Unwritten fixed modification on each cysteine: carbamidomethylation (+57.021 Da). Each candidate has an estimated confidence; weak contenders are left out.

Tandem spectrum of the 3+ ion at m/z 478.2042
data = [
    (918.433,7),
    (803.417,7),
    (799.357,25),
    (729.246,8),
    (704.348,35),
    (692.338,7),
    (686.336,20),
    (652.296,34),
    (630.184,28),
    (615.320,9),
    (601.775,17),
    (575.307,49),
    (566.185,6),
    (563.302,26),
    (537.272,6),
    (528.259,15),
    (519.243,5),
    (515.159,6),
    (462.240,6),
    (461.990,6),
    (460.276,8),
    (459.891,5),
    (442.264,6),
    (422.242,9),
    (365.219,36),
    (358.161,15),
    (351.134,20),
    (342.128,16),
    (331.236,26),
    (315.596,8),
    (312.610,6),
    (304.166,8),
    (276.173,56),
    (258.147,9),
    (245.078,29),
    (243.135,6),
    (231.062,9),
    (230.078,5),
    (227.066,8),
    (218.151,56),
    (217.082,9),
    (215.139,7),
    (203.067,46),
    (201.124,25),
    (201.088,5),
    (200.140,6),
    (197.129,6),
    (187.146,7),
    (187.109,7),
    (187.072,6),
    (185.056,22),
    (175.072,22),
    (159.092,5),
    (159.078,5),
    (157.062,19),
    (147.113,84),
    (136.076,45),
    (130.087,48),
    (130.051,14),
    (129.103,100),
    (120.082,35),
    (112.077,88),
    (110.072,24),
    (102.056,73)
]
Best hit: DDM(ox)HDVEDELAK, very strong, 99%
Mods: oxidation on M3 | Molecular formula: C57H89N15O26S | Cleavages seen: 10 of 11 | Protein: Gamma-adducin (ADD3, Q9UEY8) | Location: 633-644 | Organism: Homo sapiens | Neutral mass: 1431.591 Da | Order not shown by the fragments: none
Peak labels: 147.113 (y1+); 218.151 (y2+); 331.236 (y3+); 460.276 (y4+); 575.307 (y5+); 704.348 (y6+); 803.417 (y7+); 918.433 (y8+); 528.259 (y9++); 601.775 (y10++); 231.062 (b2+); 515.159 (b4+); 630.184 (b5+); 315.596 (b5++); 729.246 (b6+); 129.103 (y1-H2O+); 130.087 (y1-NH3+); 200.140 (y2-H2O+); 201.124 (y2-NH3+); 442.264 (y4-H2O+); 686.336 (y6-H2O+); 519.243 (y9-H2O++); 566.185 (b5-CH4SO+); 203.067 (a2+); 358.161 (internal-DEL); 102.056 (imm. E); 110.072 (imm. H)

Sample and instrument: Origin (species): Homo sapiens. The sample: material: colorectal tissue, microdissected cells (FFPE); clinical group: adenoma. Cleaved with trypsin. Method used for fragmentation: HCD.